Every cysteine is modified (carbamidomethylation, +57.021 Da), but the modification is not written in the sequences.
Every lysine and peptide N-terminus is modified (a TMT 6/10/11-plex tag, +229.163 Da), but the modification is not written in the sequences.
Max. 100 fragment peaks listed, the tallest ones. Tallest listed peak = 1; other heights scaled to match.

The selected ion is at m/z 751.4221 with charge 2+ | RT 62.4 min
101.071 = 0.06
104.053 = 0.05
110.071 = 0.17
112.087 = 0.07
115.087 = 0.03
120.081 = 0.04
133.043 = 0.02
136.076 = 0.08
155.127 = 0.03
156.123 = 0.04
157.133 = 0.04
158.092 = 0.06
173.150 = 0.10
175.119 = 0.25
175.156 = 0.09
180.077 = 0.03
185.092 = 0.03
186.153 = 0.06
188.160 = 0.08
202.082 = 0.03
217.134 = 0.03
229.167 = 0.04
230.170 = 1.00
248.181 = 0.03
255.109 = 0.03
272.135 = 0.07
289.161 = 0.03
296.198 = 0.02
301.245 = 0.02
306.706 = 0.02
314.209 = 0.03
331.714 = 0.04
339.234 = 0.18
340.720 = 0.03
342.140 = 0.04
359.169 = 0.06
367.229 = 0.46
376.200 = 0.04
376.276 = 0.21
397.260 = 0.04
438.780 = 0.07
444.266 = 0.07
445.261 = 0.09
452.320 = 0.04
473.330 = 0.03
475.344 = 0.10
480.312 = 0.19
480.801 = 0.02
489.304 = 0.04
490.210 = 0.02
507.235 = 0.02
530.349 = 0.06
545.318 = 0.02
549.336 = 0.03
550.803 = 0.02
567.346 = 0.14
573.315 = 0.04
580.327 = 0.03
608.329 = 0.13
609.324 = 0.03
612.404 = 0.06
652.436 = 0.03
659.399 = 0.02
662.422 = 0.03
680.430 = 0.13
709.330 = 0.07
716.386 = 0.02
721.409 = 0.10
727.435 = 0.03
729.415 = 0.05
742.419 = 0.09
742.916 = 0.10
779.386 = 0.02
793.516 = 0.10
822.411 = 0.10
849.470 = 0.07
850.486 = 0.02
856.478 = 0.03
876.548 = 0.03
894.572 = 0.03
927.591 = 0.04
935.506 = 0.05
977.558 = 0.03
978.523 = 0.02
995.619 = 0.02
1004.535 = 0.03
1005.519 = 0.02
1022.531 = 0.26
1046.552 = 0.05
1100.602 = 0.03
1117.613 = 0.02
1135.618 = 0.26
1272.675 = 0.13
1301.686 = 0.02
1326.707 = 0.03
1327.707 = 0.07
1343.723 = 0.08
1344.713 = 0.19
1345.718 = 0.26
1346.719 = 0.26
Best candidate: HLSLLTTMSNR
Probability correct: 99%
Other possibilities: nothing close
Modified residues: only the fixed ones
Elemental formula: C61[13C]4H113N18[15N]O19S
Monoisotopic mass: 1500.8285 Da
Matched intensity: 57%
Bond coverage: 10 of 10
Protein match: Vitamin D-binding protein (GC, A0A8P0TJY2)
Taxon: Canis lupus
Residues the ladder does not order: none
Fragment assignments: y1 = 175.12, y2 = 289.16, y3 = 376.20, y4 = 507.24, y6 = 709.33, y7 = 822.41, y8 = 935.51, y9 = 1022.53, y10 = 1135.62, b1 = 367.23, b2 = 480.31, b3 = 567.35, b4 = 680.43, b5 = 793.52, b5++ = 397.26, b6 = 894.57, b7 = 995.62, b10 = 1327.71, y1-NH3 = 158.09, y2-NH3 = 272.14, y3-NH3 = 359.17, y4-NH3 = 490.21, y9-H2O = 1004.54, y9-NH3 = 1005.52, y10-H2O = 1117.61, b3-H2O = 549.34, b4-H2O = 662.42, b6-H2O = 876.55, b6-H2O++ = 438.78, b7-H2O++ = 489.30, a1 = 339.23, a2 = 452.32, a4 = 652.44, precursor-H2O++ = 742.42, precursor-NH3++ = 742.92, internal SN = 202.08, internal LSL-H2O = 296.20, internal LSL = 314.21, imm(M) = 104.05, imm(H) = 110.07, imm(R-NH3) = 112.09, intact tag = 230.17

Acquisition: The sample originates from Canis lupus. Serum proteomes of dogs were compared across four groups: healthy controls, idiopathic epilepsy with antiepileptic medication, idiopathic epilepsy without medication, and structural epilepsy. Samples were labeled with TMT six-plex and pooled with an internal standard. The sample: material: serum. Digest: trypsin. The experiment used Q Exactive as its mass spectrometer.